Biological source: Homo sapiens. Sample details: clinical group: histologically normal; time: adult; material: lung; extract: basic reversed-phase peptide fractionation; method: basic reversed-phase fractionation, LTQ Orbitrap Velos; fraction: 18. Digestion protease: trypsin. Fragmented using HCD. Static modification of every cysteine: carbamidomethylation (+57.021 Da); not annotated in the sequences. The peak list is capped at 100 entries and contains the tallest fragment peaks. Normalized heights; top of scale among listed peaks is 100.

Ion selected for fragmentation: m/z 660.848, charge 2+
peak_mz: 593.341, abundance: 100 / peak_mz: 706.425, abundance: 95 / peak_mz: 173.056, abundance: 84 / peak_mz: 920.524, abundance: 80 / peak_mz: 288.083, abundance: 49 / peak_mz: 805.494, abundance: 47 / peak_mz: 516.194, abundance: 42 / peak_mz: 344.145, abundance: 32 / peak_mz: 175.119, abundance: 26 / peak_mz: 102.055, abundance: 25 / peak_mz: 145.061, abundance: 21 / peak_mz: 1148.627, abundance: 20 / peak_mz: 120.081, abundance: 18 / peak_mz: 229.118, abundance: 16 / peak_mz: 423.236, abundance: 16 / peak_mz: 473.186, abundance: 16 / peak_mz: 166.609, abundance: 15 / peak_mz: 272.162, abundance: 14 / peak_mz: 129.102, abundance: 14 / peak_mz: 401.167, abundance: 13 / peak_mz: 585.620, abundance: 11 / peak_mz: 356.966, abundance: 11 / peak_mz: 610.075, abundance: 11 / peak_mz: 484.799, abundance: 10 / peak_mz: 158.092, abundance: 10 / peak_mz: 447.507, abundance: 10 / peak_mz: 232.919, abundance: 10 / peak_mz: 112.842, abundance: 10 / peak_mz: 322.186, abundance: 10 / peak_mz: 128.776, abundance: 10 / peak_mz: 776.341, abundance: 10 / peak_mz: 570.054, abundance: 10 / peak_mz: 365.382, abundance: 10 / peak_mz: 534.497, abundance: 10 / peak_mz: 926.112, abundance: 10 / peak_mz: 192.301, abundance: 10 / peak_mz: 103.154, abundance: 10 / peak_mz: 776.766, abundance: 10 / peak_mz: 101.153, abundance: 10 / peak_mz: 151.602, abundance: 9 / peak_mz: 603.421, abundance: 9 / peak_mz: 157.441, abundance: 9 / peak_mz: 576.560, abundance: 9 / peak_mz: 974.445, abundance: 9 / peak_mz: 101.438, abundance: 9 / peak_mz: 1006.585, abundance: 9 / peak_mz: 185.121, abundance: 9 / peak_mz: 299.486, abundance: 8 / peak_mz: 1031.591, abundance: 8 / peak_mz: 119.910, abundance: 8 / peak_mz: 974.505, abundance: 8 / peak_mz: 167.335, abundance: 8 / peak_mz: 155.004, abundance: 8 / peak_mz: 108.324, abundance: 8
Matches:
1. (carb)-EDIDVIGLTFR | medium, 70%
2. (carb)-EDLDVLGLTFR | very low, 30%
The sequence fits with Ile and with Leu.
Observed mass: 1319.681 Da
Annotated peaks under the best match: y(1) at 175.119, y(2) at 322.186, y(3) at 423.236, y(5) at 593.341, y(6) at 706.425, y(7) at 805.494, y(8) at 920.524, y(10) at 1148.627, b(1) at 173.056, b(2) at 288.083, b(3) at 401.167, b(4) at 516.194, y(1)-NH3 at 158.092, a(1) at 145.061, int. DI at 229.118, int. GLT at 272.162, int. DID at 344.145, immonium E at 102.055, immonium F at 120.081